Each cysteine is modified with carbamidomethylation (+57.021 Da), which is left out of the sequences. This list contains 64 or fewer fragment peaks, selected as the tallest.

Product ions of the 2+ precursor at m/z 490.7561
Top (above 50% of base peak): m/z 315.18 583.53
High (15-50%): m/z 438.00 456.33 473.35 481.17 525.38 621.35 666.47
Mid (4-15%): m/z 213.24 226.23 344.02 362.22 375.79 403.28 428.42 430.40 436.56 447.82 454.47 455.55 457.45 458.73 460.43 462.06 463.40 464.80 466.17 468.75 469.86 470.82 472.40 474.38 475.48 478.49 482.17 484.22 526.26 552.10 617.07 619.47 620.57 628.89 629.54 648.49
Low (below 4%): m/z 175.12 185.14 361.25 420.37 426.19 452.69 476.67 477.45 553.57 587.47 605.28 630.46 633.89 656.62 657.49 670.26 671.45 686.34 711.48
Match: ETPQPIPAQ (0.90)
Chemical formula: C43H69N11O15
Explained intensity: 29%
Bond coverage: 2 of 8
From protein: Ankyrin repeat domain-containing protein 2 (Ankrd2, Q9WV06)
Taxon: Mus musculus
Peak labels:
mz,ion
315.18,y3+
525.38,y5+
456.33,b4+
666.47,b6+
213.24,b2-H2O+
648.49,b6-H2O+
457.45,b4+ iso1
526.26,y5+ iso1

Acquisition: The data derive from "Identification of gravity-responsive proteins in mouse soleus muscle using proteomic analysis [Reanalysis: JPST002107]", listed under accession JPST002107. This sample is of Mus musculus origin. Enzyme used for proteolysis: trypsin. Mass spectrometer: LTQ Orbitrap Elite. Fragmentation method: CID. Low-resolution MS/MS; allow 0.5 m/z on fragment masses.